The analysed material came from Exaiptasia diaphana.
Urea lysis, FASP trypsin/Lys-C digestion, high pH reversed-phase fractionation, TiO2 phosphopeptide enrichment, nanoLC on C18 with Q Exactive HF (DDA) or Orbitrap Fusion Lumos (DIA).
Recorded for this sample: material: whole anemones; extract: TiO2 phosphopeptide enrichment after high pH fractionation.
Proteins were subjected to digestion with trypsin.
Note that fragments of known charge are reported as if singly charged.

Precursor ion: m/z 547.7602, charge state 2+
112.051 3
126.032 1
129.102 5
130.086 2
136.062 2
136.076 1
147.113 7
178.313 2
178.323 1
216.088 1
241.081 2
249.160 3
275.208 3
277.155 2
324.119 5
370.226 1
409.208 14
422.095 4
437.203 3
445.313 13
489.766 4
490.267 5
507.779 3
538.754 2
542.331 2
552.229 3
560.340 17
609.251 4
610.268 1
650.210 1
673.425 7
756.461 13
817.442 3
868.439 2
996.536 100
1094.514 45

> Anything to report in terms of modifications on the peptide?
Yes. To report: cyclisation to pyroglutamate on the N-terminus and phosphorylation on T3.

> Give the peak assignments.
147.113 y1, 275.208 y2, 445.313 y4, 560.340 y5, 673.425 y6, 241.081 b2, 422.095 b3, 650.210 b5, 129.102 y1-H2O, 130.086 y1-NH3, 542.331 y5-H2O, 756.461 y7-H3PO4, 324.119 b3-H3PO4, 437.203 b4-H3PO4, 552.229 b5-H3PO4, 609.251 b6-H3PO4, 538.754 precursor-H2O²⁺, 1094.514 precursor

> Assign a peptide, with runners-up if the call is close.
1) [-17.0265]-QET[+79.9663]LDGLKK - 99%

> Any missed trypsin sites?
Yes: after K8 (1 in all).

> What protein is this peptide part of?
calcium/calmodulin-dependent protein kinase (A0A913XDF1), residues 285 to 293; it is shared, with other genes numbering 4.